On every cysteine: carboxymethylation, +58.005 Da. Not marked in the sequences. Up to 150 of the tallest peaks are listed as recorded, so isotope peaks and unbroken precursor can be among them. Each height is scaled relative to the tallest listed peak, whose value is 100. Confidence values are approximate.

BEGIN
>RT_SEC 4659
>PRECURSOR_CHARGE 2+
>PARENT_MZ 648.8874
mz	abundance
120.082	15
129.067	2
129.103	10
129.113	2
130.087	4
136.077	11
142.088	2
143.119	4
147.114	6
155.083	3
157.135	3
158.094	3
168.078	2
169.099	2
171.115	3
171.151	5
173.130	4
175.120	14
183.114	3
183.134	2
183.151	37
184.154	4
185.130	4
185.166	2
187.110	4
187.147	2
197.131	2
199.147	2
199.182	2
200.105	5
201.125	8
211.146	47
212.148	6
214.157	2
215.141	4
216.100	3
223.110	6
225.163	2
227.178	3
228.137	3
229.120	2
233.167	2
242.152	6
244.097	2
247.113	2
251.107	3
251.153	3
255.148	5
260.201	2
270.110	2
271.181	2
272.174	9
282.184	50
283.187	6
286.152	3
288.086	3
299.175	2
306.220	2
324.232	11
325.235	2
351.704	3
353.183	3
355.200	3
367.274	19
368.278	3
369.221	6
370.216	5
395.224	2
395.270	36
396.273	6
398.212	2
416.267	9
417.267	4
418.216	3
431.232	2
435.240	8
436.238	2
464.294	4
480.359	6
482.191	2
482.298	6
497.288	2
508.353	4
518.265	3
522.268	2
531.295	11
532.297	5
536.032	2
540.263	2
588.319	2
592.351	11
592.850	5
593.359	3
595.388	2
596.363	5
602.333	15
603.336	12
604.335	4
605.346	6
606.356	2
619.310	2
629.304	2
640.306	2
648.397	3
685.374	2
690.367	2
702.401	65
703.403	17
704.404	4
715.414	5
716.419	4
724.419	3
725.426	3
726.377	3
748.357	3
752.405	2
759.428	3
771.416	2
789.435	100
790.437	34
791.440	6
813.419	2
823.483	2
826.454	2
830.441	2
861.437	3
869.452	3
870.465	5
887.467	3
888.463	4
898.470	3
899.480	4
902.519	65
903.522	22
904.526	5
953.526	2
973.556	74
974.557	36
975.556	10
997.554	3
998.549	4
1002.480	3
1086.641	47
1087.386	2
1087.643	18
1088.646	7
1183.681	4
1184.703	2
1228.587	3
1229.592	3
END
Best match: LPLAISPAVYPR, probability 99%
Formula: C62H101N15O15 | Explained intensity: 72% | Bond coverage: 10 of 11 | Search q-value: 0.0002 | Observed mass: 1295.760 Da
Matched peaks: 175.120 y1 +R | 272.174 y2 +P | 435.240 y3 +Y | 605.346 y5 +AV | 702.401 y6 +P | 351.704 y6^2 | 789.435 y7 +S | 395.224 y7^2 | 902.519 y8 +I | 973.556 y9 +A | 1086.641 y10 +L | 592.351 y11^2 +P | 211.146 b2 +LP | 324.232 b3 +L | 395.270 b4 +A | 508.353 b5 +I | 595.388 b6 +S | 158.094 y1-NH3 | 255.148 y2-NH3 | 418.216 y3-NH3 | 588.319 y5-NH3 | 685.374 y6-NH3 | 771.416 y7-H2O | 306.220 b3-H2O | 183.151 a2 | 367.274 a4 | 480.359 a5 | 143.119 int. AV-CO | 157.135 int. LA-CO | 169.099 int. PA | 171.115 int. AV | 173.130 int. IS-CO | 183.114 int. IS-H2O | 185.130 int. LA | 201.125 int. IS | 282.184 int. PLA | 355.200 int. SPAV | 431.232 int. PAVY | 136.077 Y immonium | 184.154 a2 iso1 | 212.148 b2 iso1 | 283.187 int. PLA iso1 | 325.235 b3 iso1 | 368.278 a4 iso1 | 396.273 b4 iso1 | 592.850 y11^2 iso1 | 703.403 y6 iso1 | 704.404 y6 iso2 | 790.437 y7 iso1 | 791.440 y7 iso2 | 903.522 y8 iso1 | 904.526 y8 iso2 | 974.557 y9 iso1 | 975.556 y9 iso2 | 1087.643 y10 iso1 | 1088.646 y10 iso2

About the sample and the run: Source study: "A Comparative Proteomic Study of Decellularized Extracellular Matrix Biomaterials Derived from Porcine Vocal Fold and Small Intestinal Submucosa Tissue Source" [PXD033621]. The sample was sourced from Sus scrofa. The study compares the proteomes of decellularized extracellular matrix (dECM) biomaterials from two porcine tissue sources. Native vocal fold tissue, vocal fold dECM, and a commercial small intestinal submucosa dECM were each analysed in six runs. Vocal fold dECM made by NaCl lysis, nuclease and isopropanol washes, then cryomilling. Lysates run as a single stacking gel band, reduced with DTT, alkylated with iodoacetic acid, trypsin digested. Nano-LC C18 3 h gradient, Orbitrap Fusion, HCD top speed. Sample details: material: small intestinal submucosa; treatment: decellularized (commercial). Digestion of the proteins employed trypsin. The experiment used Orbitrap Fusion as its mass spectrometer.